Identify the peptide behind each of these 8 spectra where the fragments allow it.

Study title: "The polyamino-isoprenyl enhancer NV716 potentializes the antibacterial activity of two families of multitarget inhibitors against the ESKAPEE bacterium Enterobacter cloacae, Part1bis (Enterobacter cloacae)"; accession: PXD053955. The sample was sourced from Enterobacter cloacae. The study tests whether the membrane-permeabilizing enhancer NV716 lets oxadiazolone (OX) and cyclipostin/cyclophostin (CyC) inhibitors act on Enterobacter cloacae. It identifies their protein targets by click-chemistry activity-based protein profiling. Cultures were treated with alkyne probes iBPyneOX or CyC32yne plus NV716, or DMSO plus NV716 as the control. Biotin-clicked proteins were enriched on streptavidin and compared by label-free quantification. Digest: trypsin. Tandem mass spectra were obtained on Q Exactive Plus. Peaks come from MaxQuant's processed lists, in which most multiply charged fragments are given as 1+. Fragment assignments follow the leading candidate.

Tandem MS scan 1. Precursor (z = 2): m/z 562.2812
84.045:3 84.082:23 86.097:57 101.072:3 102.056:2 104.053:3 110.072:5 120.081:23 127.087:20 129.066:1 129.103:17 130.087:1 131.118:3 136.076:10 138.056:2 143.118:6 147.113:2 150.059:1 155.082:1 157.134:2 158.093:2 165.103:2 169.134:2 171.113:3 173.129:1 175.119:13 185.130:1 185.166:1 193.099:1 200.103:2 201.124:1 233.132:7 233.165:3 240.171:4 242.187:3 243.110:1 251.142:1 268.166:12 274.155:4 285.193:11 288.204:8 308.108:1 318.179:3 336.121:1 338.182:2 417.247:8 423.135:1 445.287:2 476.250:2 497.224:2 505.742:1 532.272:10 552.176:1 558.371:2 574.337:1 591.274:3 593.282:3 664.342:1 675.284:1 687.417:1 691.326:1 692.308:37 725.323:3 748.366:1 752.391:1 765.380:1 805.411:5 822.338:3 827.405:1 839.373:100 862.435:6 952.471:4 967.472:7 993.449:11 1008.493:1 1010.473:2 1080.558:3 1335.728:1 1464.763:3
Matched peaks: {"175.119": "y1", "288.204": "y2", "417.247": "y3", "532.272": "y4", "692.308": "y5", "839.373": "y6", "1010.473": "y7", "505.742": "y7(2+)", "285.193": "b2", "158.093": "y1-17", "675.284": "y5-17", "993.449": "y7-17", "497.224": "y7-17(2+)", "268.166": "b2-17", "308.108": "int(FC(+57.02))", "423.135": "int(FC(+57.02)D)", "552.176": "int(FC(+57.02)DE)", "84.045": "Imm-E-18", "86.097": "Imm-L/I", "102.056": "Imm-E", "120.081": "Imm-F"}
Proposed peptide: LK(+43.01)FC(+57.02)DELR
Match probability: 0.90
Alternatives: none
Calculated mass: 1122.5492 Da
Mass error: -1.2 ppm
Intensity explained: 60%
Protein: Recombination-associated protein RdgC (rdgC, A0ABD0BTH9)
Residues whose order the peaks leave open: none

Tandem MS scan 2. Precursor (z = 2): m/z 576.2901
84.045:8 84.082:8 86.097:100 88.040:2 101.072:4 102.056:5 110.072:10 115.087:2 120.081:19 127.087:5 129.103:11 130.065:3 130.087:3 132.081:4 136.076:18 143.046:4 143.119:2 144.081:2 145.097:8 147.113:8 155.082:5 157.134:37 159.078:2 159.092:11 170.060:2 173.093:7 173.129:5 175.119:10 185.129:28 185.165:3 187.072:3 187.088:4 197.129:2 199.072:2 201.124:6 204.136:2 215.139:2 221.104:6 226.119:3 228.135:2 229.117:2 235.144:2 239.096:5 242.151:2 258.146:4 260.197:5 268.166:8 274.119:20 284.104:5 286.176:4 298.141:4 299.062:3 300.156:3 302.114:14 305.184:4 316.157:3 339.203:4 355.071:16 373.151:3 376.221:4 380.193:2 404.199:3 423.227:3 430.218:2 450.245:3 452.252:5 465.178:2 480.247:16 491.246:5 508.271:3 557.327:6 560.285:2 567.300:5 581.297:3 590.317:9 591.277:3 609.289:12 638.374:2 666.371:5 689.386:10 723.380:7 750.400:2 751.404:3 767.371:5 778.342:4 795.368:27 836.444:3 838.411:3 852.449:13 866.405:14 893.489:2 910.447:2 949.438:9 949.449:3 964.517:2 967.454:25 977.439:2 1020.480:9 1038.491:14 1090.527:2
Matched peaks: {"147.113": "y1", "423.227": "y3", "480.247": "y4", "609.289": "y5", "795.368": "y6", "866.405": "y7", "967.454": "y8", "1038.491": "y9", "185.129": "b2", "286.176": "b3", "129.103": "y1-18", "130.087": "y1-17", "258.146": "y2-18", "591.277": "y5-18", "778.342": "y6-17", "949.438": "y8-18", "1020.480": "y9-18", "268.166": "b3-18", "339.203": "b4-18", "157.134": "a2", "145.097": "int(AT-28)", "155.082": "int(AT-18)", "159.078": "int(EG-28)", "173.093": "int(AT)", "187.072": "int(EG)", "373.151": "int(WEG)", "84.045": "Imm-E-18", "84.082": "Imm-K-17", "86.097": "Imm-L/I", "102.056": "Imm-E", "120.081": "Imm-F", "159.092": "Imm-W"}
Proposed peptide: LATAWEGFT(+27.99)K
Match probability: 0.90
Alternatives: none
Calculated mass: 1150.5659 Da
Mass error: -0.2 ppm
Intensity explained: 57%
Protein: Formate acetyltransferase (pflB, A0A7H8UJG3)
Residues whose order the peaks leave open: F8-T9

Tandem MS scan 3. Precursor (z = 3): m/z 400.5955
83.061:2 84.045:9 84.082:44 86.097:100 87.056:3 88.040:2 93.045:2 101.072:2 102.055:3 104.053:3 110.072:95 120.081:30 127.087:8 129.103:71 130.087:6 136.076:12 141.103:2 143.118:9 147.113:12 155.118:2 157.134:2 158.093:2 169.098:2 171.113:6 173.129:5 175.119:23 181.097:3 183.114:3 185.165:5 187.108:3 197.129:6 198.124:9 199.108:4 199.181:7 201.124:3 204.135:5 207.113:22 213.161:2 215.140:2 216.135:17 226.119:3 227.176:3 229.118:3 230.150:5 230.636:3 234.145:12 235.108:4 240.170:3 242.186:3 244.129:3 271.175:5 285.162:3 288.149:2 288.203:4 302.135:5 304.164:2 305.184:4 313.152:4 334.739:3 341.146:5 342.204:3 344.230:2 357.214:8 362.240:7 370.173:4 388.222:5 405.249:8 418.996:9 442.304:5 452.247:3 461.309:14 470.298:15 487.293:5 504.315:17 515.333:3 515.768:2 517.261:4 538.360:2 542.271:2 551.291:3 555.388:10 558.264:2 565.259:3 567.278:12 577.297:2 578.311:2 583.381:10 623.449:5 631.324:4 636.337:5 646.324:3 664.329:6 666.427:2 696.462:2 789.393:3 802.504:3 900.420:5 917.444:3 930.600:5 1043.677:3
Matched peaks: {"147.113": "y1", "234.145": "y2", "405.249": "y3", "504.315": "y4", "227.176": "b2", "470.298": "b4", "583.381": "b5", "696.462": "b6", "129.103": "y1-18", "130.087": "y1-17", "216.135": "y2-18", "388.222": "y3-17", "487.293": "y4-17", "199.181": "a2", "442.304": "a4", "555.388": "a5", "342.204": "int(DII)", "357.214": "int(LKD)", "84.082": "Imm-K-17", "86.097": "Imm-L/I", "88.040": "Imm-D"}
Proposed peptide: ILKDIIVK(+43.01)SK
Match probability: 0.90
Alternatives: none
Calculated mass: 1198.7649 Da
Mass error: -0.2 ppm
Intensity explained: 43%
Protein: Isoleucine--tRNA ligase (ileS, A0A7H8U9I7)
Residues whose order the peaks leave open: K3-D4

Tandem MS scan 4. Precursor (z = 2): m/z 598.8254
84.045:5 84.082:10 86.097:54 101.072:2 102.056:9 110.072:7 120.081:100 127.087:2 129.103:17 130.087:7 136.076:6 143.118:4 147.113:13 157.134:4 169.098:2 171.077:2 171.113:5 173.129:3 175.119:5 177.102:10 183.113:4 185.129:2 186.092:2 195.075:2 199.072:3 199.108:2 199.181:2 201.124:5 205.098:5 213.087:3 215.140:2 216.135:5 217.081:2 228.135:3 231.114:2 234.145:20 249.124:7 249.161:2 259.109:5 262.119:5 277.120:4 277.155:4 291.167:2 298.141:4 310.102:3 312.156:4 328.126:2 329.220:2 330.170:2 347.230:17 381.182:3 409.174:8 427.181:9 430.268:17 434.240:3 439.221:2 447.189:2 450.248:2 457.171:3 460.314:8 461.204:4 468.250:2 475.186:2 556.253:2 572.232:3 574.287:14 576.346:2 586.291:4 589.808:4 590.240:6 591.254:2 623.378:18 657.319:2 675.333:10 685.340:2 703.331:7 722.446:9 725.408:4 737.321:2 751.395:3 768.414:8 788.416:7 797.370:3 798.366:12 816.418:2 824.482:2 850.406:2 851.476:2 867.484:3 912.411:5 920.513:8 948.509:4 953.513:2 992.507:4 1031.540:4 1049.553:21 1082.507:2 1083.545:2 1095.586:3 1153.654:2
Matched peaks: {"175.119": "y1", "450.248": "y3", "768.414": "y5", "867.484": "y6", "434.240": "y6(2+)", "1083.545": "y8", "201.124": "b2", "330.170": "b3", "751.395": "y5-17", "183.113": "b2-18", "312.156": "b3-18", "173.129": "a2", "84.045": "Imm-E-18", "86.097": "Imm-L/I", "101.072": "Imm-Q", "102.056": "Imm-E", "120.081": "Imm-F"}
Proposed peptide: LSEVFK(+43.01)QFR
Match probability: 0.50
Alternatives: none

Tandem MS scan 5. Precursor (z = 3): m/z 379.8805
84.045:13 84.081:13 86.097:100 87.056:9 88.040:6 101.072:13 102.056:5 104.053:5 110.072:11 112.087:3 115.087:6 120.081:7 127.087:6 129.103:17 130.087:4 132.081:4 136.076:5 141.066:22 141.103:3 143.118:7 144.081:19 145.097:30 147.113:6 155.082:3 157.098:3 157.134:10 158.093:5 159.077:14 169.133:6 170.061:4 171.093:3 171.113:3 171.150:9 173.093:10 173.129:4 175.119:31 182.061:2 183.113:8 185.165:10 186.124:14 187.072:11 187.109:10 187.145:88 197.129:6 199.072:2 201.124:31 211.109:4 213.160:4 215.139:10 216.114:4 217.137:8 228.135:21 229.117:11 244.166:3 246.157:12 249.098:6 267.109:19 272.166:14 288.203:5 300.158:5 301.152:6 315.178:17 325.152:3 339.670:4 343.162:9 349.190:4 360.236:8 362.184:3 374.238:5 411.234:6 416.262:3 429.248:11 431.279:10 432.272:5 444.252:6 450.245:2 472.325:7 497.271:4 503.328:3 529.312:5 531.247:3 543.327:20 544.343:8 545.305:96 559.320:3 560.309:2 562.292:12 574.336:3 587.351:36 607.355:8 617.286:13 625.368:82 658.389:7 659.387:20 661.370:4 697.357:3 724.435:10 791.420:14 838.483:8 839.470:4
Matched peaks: {"147.113": "y1", "301.152": "y3", "429.248": "y4", "625.368": "y6", "724.435": "y7", "838.483": "y8", "187.072": "b2", "300.158": "b3", "129.103": "y1-18", "130.087": "y1-17", "186.124": "y2-18", "187.109": "y2-17", "411.234": "y4-18", "607.355": "y6-18", "159.077": "a2", "272.166": "a3", "343.162": "int(DLN)", "84.081": "Imm-K-17", "86.097": "Imm-L/I", "87.056": "Imm-N", "88.040": "Imm-D"}
Proposed peptide: ADLNVPVKD(-18.01)GK
Match probability: 0.85
Alternatives: none
Calculated mass: 1136.6190 Da
Mass error: +0.6 ppm
Intensity explained: 30%
Protein: Phosphoglycerate kinase (pgk, A0A7H8UD38)
Residues whose order the peaks leave open: A1-D2, P6-V7, D9-G10

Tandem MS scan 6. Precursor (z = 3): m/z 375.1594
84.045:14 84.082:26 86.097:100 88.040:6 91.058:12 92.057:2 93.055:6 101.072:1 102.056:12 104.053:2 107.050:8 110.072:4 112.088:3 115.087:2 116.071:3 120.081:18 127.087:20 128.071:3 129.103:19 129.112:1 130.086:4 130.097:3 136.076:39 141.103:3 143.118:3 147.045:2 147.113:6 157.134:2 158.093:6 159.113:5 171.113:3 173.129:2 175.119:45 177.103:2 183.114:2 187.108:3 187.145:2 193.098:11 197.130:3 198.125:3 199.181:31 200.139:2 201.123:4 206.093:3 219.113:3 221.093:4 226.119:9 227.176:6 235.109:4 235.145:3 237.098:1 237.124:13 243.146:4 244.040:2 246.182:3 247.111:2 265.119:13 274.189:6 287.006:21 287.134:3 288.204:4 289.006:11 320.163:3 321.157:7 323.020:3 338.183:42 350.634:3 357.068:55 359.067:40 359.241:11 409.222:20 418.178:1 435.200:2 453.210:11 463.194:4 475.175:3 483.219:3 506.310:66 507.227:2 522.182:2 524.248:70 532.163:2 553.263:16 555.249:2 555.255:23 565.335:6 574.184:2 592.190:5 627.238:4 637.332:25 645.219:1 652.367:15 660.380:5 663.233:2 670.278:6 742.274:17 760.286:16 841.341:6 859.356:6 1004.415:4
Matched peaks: {"175.119": "y1", "338.183": "y2", "453.210": "y3", "592.190": "y4", "663.233": "y5", "760.286": "y6", "859.356": "y7", "265.119": "b2", "158.093": "y1-17", "321.157": "y2-17", "435.200": "y3-18", "574.184": "y4-18", "645.219": "y5-18", "742.274": "y6-18", "841.341": "y7-18", "1004.415": "y8-18", "247.111": "b2-18", "237.124": "a2", "88.040": "Imm-D", "112.088": "Imm-R-17", "129.112": "Imm-R", "136.076": "Imm-Y"}
Proposed peptide: TYVPADDYR, carrying an aluminium ion in place of three protons (+23.958 Da) at an undetermined site
Match probability: 0.90
Alternatives: none

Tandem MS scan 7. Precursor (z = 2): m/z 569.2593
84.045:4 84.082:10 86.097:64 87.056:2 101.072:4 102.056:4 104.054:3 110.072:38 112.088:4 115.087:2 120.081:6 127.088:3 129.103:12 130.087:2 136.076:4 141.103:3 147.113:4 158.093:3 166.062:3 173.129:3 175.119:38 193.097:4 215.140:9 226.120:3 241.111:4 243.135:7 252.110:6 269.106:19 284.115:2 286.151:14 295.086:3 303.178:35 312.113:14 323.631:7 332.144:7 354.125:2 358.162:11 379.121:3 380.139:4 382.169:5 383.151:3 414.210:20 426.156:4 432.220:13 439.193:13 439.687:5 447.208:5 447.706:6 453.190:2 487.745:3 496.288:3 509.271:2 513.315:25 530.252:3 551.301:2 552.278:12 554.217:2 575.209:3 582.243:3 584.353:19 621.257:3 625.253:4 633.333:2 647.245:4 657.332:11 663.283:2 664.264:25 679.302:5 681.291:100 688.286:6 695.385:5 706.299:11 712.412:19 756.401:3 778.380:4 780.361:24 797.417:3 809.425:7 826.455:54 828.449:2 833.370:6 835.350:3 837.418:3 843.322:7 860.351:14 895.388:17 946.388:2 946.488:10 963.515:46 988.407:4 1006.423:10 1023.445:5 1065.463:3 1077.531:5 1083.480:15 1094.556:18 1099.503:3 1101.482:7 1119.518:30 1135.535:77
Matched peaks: {"175.119": "y1", "303.178": "y2", "432.220": "y3", "657.332": "y5", "756.401": "y6", "895.388": "y7", "243.135": "b2", "706.299": "b6", "835.350": "b7", "158.093": "y1-17", "286.151": "y2-17", "414.210": "y3-18", "439.193": "y7-18(2+)", "439.687": "y7-17(2+)", "1006.423": "y8-18", "688.286": "b6-18", "215.140": "a2", "354.125": "a3", "84.045": "Imm-E-18", "86.097": "Imm-L/I", "101.072": "Imm-Q", "102.056": "Imm-E", "112.088": "Imm-R-17"}
Proposed peptide: IEDVPQEQR + an aluminium ion in place of three protons (+23.958 Da) (site open)
Match probability: 0.90
Alternatives: none

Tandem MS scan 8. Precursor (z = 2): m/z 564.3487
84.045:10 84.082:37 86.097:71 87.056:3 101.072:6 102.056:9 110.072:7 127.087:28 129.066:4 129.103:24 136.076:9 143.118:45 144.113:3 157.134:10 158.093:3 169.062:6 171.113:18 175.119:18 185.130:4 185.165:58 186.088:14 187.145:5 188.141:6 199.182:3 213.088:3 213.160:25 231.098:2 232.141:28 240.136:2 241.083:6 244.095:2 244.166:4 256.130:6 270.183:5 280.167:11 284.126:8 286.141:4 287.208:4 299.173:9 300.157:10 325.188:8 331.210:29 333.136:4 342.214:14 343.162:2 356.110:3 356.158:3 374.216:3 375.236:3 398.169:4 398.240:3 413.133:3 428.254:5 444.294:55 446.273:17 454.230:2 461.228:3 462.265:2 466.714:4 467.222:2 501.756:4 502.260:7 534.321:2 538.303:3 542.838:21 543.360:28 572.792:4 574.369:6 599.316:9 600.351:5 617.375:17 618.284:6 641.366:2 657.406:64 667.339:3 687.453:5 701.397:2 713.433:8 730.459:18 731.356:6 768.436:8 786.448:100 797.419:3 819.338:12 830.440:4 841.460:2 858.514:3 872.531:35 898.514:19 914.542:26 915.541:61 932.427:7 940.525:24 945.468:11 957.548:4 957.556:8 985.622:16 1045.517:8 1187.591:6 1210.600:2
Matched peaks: {"175.119": "y1", "375.236": "y3", "446.273": "y4", "617.375": "y5", "730.459": "y6", "858.514": "y7", "915.541": "y8", "213.160": "b2", "270.183": "b3", "398.240": "b4", "158.093": "y1-17", "600.351": "y5-17", "713.433": "y6-17", "898.514": "y8-17", "185.165": "a2", "299.173": "int(LGQ)", "84.045": "Imm-Q-17", "86.097": "Imm-L/I", "101.072": "Imm-Q"}
Proposed peptide: VLGQLK(+43.01)ATVR
Match probability: 0.90
Alternatives: none
Calculated mass: 1126.6822 Da
Mass error: +0.5 ppm
Intensity explained: 28%
Residues whose order the peaks leave open: V1-L2, T8-V9